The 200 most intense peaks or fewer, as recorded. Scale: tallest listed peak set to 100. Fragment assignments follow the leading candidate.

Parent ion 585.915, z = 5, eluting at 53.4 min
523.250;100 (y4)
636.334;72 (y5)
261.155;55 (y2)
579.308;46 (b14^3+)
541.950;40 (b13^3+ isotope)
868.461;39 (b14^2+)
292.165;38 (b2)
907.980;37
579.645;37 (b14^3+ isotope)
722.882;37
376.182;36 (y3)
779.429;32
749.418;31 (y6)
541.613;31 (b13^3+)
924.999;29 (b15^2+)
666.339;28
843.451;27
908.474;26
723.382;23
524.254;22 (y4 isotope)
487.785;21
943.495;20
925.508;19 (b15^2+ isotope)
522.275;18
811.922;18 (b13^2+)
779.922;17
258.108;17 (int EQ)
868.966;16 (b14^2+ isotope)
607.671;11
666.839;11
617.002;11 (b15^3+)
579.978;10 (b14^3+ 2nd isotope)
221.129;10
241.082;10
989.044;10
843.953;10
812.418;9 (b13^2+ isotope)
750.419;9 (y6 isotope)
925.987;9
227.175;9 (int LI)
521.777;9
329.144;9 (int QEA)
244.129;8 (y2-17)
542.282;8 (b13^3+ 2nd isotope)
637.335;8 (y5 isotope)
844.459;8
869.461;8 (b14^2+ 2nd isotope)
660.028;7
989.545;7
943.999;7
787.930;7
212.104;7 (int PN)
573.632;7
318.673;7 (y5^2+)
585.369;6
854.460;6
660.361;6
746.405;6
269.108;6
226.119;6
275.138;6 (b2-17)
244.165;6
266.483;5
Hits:
1. YKPNIDKLEQQHQLIQEALIFDNK: 90%
Mods: none; Formula: C132H209N35O40; Intensity explained: 62%; Cleavages seen: 9 of 23; Measured neutral mass: 2924.539 Da; Order not shown by the fragments: Y1-K2, P3-Q13, Q16-A18, N23-K24

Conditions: This one is from Xenopus laevis. Enzyme used for proteolysis: trypsin. Measured on Q Exactive Plus.